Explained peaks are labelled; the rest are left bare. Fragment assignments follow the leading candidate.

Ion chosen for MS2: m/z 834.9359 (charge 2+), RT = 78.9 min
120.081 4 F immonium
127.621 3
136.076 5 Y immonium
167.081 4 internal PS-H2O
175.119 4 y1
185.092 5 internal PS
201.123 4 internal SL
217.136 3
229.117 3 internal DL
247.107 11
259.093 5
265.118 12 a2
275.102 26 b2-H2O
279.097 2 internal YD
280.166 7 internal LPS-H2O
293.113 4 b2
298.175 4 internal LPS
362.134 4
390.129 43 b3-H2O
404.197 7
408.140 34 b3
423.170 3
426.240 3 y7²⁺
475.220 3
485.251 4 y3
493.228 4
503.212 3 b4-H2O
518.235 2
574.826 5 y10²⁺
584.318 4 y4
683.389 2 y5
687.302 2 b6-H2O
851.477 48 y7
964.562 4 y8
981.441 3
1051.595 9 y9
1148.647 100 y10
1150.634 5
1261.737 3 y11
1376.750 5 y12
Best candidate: EYDLPSLPAVVFYR
Chance of being right: 99%
Other candidates: none close
Modifications: none; Formula: C80H117N17O22; Monoisotopic mass: 1667.8559 Da; Precursor error: +0.8 ppm; Share of listed intensity explained: 87%; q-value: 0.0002; From protein: Thioredoxin domain-containing protein (PSYICH_LOCUS13822, A0A9P0DBS1); Organism: Psylliodes chrysocephalus; Observed mass: 1667.857 Da; Order taken from the database: E1-Y2, P8-A9, F12-Y13

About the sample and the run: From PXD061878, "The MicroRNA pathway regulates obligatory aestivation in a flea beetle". Sample from Psylliodes chrysocephalus. The sample: material: whole body, adult females (pool of 4). Proteolytic enzyme: trypsin. Which instrument and fragmentation? Q Exactive and HCD.